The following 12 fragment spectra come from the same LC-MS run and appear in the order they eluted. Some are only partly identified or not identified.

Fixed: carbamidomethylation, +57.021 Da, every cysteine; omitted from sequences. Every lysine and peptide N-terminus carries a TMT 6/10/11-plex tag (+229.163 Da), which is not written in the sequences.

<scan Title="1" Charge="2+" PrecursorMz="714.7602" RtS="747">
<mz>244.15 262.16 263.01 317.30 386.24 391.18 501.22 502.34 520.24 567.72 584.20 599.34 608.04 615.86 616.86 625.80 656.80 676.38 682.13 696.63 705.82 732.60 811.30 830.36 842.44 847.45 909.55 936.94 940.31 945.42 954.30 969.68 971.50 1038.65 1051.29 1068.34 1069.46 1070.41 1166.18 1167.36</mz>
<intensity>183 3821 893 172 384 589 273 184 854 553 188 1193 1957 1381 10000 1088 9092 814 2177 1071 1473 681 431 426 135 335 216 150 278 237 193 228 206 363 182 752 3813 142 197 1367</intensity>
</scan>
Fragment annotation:
244.15: y2-H2O
262.16: y2
317.30: b1
386.24: b2-H3PO4
391.18: y3
501.22: b3-H3PO4
520.24: y4
599.34: b3
682.13: b4-H3PO4
705.82: parent-H2O^2
811.30: b5-H3PO4
830.36: y6
847.45: y7-H3PO4
940.31: b6-H3PO4
945.42: y7
1069.46: b7-H3PO4
1070.41: b7-H3PO4 13C
1167.36: b7
Best hit: SS[+79.9663]DT[+79.9663]EEESR (likely); alternatively S[+79.9663]SDT[+79.9663]EEESR (unlikely)
Positional isomers that this scan does not fully resolve.

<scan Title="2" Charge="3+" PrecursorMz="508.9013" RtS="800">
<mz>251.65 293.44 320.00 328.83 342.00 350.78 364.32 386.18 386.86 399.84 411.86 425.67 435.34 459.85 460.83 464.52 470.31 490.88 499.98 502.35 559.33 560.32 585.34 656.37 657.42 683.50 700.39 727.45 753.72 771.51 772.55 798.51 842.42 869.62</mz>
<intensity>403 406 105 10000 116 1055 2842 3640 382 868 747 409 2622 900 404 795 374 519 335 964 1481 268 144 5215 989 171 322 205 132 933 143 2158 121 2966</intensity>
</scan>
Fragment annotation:
251.65: y4^2
328.83: y6^2
350.78: b5-H3PO4^2
364.32: y7^2
386.18: b6-H3PO4^2
399.84: b5^2
502.35: y4
559.33: y5
560.32: y5 13C
585.34: b4-H3PO4
656.37: y6
657.42: y6 13C
700.39: b5-H3PO4
727.45: y7
771.51: b6-H3PO4
772.55: b6-H3PO4 13C
798.51: b5
842.42: y8
Best hit: S[+79.9663]QSADAPGPTER (possible); alternatively SQS[+79.9663]ADAPGPTER (unlikely)
Positional isomers that this scan does not fully resolve.

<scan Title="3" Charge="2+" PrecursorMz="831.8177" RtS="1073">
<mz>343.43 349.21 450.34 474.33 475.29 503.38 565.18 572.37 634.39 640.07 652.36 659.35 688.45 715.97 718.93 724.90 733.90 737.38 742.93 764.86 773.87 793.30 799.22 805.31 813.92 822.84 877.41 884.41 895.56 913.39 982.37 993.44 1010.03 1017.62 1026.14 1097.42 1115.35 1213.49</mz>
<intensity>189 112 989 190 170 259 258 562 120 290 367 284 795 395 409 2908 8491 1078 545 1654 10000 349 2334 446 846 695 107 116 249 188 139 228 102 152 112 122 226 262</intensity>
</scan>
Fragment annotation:
349.21: y3
450.34: y4
503.38: b2
572.37: b3-H3PO4
634.39: y6-H2O
659.35: b4-H3PO4
822.84: parent-H2O^2
895.56: y9-H3PO4
913.39: b6-H3PO4
1213.49: b8
Best hit: LCS[+79.9663]SSS[+79.9663]SDTSSR (possible); alternatively LCS[+79.9663]SS[+79.9663]SSDTSSR (unlikely); alternatively LCS[+79.9663]SSSS[+79.9663]DTSSR (unlikely)
Positional isomers that this scan does not fully resolve.

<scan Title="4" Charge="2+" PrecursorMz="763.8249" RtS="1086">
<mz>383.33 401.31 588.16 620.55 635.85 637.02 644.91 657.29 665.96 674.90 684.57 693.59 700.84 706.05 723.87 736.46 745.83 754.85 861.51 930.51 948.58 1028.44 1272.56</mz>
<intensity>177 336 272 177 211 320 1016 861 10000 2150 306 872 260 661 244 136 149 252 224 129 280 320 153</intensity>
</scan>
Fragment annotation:
401.31: y3
693.59: b3
736.46: y6-H3PO4
754.85: parent-H2O^2
861.51: b5-H3PO4
1028.44: b6-H3PO4
Best hit: CFRS[+79.9663]VS[+79.9663]PER (probable)
Matched intensity: 11%
Backbone bonds with an ion: 2 of 8

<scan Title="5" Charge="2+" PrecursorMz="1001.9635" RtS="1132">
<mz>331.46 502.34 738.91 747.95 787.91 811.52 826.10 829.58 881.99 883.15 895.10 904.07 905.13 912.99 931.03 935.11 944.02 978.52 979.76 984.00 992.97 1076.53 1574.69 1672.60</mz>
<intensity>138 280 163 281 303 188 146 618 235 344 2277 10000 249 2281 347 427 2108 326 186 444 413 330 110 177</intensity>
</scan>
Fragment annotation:
502.34: y4
787.91: y14-H3PO4^2
811.52: y7-H2O
829.58: y7
978.52: y8-H2O
992.97: parent-H2O^2
1076.53: b8-H3PO4
1574.69: y14-H3PO4
Best hit: TPGS[+79.9663]RQAS[+79.9663]PTEVVER (likely); alternatively TPGSRQAS[+79.9663]PT[+79.9663]EVVER (unlikely)
Positional isomers that this scan does not fully resolve.

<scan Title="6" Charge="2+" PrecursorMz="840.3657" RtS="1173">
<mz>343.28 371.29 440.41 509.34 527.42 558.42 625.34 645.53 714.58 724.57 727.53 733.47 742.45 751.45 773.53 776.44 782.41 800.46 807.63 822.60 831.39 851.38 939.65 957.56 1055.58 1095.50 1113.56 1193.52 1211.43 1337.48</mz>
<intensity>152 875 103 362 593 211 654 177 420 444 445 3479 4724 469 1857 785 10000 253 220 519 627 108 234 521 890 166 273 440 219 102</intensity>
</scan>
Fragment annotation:
343.28: b1
371.29: y3
440.41: y4-H3PO4
509.34: y8-H2O^2
527.42: y5-H3PO4
558.42: b3
625.34: y5
645.53: b4
714.58: b5-H3PO4
831.39: parent-H2O^2
851.38: y7-NH3
957.56: b7-H3PO4
1055.58: b7
Best hit: LSQSS[+79.9663]QDSS[+79.9663]PVR (likely); alternatively LSQS[+79.9663]SQDSS[+79.9663]PVR (unlikely); alternatively LSQSS[+79.9663]QDS[+79.9663]SPVR (unlikely)
Positional isomers that this scan does not fully resolve.

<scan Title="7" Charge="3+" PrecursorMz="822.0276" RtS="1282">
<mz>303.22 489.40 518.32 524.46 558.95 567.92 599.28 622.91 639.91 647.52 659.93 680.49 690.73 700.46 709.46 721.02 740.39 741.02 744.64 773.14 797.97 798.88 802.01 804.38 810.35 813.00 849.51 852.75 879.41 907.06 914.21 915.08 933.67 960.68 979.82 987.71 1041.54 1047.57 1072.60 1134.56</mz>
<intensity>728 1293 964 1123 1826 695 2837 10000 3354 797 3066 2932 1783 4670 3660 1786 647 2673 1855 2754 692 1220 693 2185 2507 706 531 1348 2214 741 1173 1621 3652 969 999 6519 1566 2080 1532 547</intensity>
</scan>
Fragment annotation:
303.22: y2
489.40: y4
524.46: y10^2
558.95: y11-H2O^2
567.92: y11^2
647.52: y6
700.46: b12-H2O^2
709.46: b12^2
740.39: y15^2
849.51: y8
1047.57: y10
1072.60: b8
1134.56: y11
Best hit: MS[+79.9663]PMGTASGSNSPTSDSASVQR (likely)

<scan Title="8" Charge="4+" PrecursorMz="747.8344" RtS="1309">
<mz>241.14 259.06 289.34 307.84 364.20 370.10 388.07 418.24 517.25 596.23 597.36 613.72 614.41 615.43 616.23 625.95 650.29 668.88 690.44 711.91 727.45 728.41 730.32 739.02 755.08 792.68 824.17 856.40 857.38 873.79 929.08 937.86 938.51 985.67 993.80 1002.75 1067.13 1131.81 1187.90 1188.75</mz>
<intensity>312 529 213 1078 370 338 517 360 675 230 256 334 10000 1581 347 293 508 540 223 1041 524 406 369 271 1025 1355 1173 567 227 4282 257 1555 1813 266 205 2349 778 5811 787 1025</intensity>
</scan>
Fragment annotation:
259.06: y4^2
307.84: y5^2
364.20: y6^2
418.24: y3
596.23: y5-H2O
597.36: y5-NH3
614.41: y5
615.43: y5 13C
727.45: y6
730.32: b5-H2O
824.17: b12^2
856.40: y7
857.38: y7 13C
873.79: b13^2
937.86: b14^2
985.67: y8
1002.75: b15^2
1067.13: b16^2
1131.81: b17^2
Best hit: SQTTTERDS[+79.9663]DTDVEEEELPVENR (unlikely); alternatively S[+79.9663]QTTTERDSDTDVEEEELPVENR (unlikely); alternatively SQTTTERDSDT[+79.9663]DVEEEELPVENR (unlikely); alternatively SQTTT[+79.9663]ERDSDTDVEEEELPVENR (unlikely)
Positional isomers that this scan does not fully resolve.

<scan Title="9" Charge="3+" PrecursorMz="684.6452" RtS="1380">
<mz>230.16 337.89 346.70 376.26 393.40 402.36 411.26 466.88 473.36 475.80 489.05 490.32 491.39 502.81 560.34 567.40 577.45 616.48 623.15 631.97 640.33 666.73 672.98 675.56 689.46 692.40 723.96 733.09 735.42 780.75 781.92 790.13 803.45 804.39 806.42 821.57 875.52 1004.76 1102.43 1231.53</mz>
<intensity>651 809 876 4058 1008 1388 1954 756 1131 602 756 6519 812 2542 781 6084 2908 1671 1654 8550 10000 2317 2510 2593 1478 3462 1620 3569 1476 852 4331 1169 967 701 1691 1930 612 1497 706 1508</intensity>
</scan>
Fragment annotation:
346.70: y4^2
376.26: y1
393.40: b1
411.26: y5^2
466.88: y6-H2O^2
473.36: y2-NH3
475.80: y6^2
490.32: y2
491.39: y2 13C
502.81: b7-H3PO4^2
560.34: y3-NH3
567.40: b8-H3PO4^2
577.45: y3
616.48: b8^2
631.97: b9-H3PO4^2
689.46: b10-H3PO4^2
692.40: y4
733.09: b11-H3PO4^2
735.42: b4
781.92: b11^2
790.13: b12-H3PO4^2
803.45: y5-H2O
806.42: b5
821.57: y5 or y12-H2O^2
875.52: b6-H3PO4
1102.43: b7
1231.53: b8
Best hit: YNLDAS[+79.9663]EEEDSNK (confident)
Matched intensity: 70%
Backbone bonds with an ion: 9 of 12

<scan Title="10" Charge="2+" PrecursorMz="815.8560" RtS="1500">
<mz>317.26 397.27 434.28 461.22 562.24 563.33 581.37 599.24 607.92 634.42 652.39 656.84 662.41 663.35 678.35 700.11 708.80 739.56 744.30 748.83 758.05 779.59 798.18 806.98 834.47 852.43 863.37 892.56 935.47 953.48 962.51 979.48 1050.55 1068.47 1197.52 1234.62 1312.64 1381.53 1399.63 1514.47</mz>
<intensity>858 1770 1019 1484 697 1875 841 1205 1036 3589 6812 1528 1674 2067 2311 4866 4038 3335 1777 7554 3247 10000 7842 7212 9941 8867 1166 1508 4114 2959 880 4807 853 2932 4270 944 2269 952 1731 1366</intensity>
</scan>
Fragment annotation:
397.27: b1
434.28: y4
563.33: y5 or b3-H2O
581.37: b3
634.42: b4-H2O
652.39: b4
678.35: y6
739.56: b5
779.59: y7
806.98: parent-H2O^2
834.47: b6-H2O
852.43: b6
892.56: y8
935.47: b7-H2O
953.48: b7
962.51: y9-NH3
979.48: y9
1050.55: y10
1068.47: b8
1197.52: b9
1234.62: y12
1312.64: b10
1399.63: b11
Best hit: S[+79.9663]PSASITDEDSNV (probable); alternatively SPS[+79.9663]ASITDEDSNV (unlikely)
Positional isomers that this scan does not fully resolve.
Matched intensity: 66%
Backbone bonds with an ion: 10 of 12

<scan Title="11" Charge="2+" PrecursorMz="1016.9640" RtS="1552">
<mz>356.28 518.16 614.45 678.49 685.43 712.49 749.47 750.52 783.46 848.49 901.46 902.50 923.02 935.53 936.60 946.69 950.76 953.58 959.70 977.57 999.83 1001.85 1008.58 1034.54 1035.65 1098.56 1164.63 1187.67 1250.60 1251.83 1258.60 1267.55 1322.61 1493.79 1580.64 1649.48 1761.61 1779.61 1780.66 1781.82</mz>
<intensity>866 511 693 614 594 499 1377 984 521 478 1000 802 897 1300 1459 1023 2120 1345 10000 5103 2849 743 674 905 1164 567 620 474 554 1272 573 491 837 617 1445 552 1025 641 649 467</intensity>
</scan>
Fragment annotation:
356.28: b2-H2O
614.45: b5-H3PO4
678.49: y5
685.43: b6-H3PO4
712.49: b5
749.47: y6
783.46: b6
848.49: y7
901.46: b8-H3PO4
935.53: y8
1034.54: y9
1098.56: b9
1250.60: y11
1267.55: b11-NH3
Best hit: GSS[+79.9663]GNASEVSVACLTER (possible); alternatively GS[+79.9663]SGNASEVSVACLTER (possible)
Positional isomers that this scan does not fully resolve.

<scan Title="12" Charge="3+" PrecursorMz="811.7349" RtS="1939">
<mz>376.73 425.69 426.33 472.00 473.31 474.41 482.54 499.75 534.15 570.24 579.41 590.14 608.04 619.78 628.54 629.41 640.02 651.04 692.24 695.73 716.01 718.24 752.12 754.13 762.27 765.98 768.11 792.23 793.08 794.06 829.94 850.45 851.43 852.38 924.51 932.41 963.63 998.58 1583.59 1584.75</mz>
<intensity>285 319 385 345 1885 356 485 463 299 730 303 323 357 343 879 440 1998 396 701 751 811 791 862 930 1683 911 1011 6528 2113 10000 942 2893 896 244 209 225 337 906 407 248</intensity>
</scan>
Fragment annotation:
376.73: y5-H3PO4^2
425.69: y5^2
473.31: y2
474.41: y2 13C
482.54: y6^2
628.54: b10^2
718.24: y11^2
768.11: y12^2
792.23: b13^2 or b14-H3PO4^2
850.45: y5
851.43: y5 13C
963.63: y6
998.58: b7
1583.59: b13
1584.75: b13 13C
Best hit: SCSS[+79.9663]PAVSAVSQLPLS[+79.9663]PK (likely); alternatively SCS[+79.9663]SPAVSAVSQLPLS[+79.9663]PK (unlikely); alternatively S[+79.9663]CSSPAVSAVSQLPLS[+79.9663]PK (unlikely)
Positional isomers that this scan does not fully resolve.

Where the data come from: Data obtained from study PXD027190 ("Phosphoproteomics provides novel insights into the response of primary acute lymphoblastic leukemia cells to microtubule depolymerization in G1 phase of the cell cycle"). The sample was prepared from Homo sapiens. The study asks which protein expression and phosphorylation changes follow microtubule depolymerization by vincristine in G1-phase primary acute lymphoblastic leukemia cells. Elutriated G1 cells were treated with vehicle or vincristine for 12 h, with or without palbociclib pretreatment to block death induction, in biological triplicate and measured by TMT-multiplexed phosphoproteomics and total proteomics. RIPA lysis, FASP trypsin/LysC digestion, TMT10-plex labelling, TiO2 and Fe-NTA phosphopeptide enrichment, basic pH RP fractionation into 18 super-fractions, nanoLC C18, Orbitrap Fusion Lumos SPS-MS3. Conditions of this sample: strain: ALL-5 primary acute lymphoblastic leukemia cells; material: cells (G1 phase, elutriated); health: acute lymphoblastic leukemia; medium: Iscove's Modified Dulbecco's Medium with supplements; extract: phosphopeptide enriched (TiO2 and Fe-NTA). Cleavage enzyme: trypsin. Acquired on Orbitrap Fusion Lumos. Fragments were measured at unit resolution, so match them within 0.5 m/z.